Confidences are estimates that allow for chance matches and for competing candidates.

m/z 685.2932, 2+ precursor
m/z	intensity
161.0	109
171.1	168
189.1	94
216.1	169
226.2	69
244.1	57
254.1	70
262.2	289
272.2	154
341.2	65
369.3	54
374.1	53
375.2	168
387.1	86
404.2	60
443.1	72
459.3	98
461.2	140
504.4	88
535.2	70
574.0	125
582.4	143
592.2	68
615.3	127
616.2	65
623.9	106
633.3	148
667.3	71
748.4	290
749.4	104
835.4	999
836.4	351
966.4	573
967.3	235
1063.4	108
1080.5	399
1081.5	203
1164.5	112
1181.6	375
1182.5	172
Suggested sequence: STTNMSDEEIDK
ID confidence: 99%
Alternatives: none found
Calculated monoisotopic mass: 1368.5715 Da | Precursor mass error: +0.3 ppm | Intensity explained: 83% | Bonds covered: 8 of 11 | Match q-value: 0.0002 | Precursor neutral mass: 1368.572 Da
Identified fragments:
161.0 → a2
171.1 → b2-H2O
189.1 → b2
244.1 → y2-H2O
262.2 → y2 or a3
272.2 → b3-H2O
375.2 → y3
387.1 → b4-NH3
404.2 → b4
504.4 → y4
535.2 → b5
582.4 → y10-H2O++
615.3 → y5-H2O
616.2 → y5-H2O isotope
633.3 → y5
748.4 → y6
749.4 → y6 isotope
835.4 → y7
836.4 → y7 isotope
966.4 → y8
967.3 → y8 isotope
1063.4 → y9-NH3
1080.5 → y9
1081.5 → y9 isotope
1164.5 → y10-NH3
1181.6 → y10
1182.5 → y10 isotope

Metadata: Recorded for this sample: organism: enrichment culture (Acetobacterium wieringae and Comamonas sp.); material: cells; medium: H2/bicarbonate minimal medium; treatment: no isoprene; time: 10 days. Proteolysis: trypsin. Data were collected with HCD fragmentation on Orbitrap Fusion Lumos. Fragment m/z values are accurate only to about 0.5.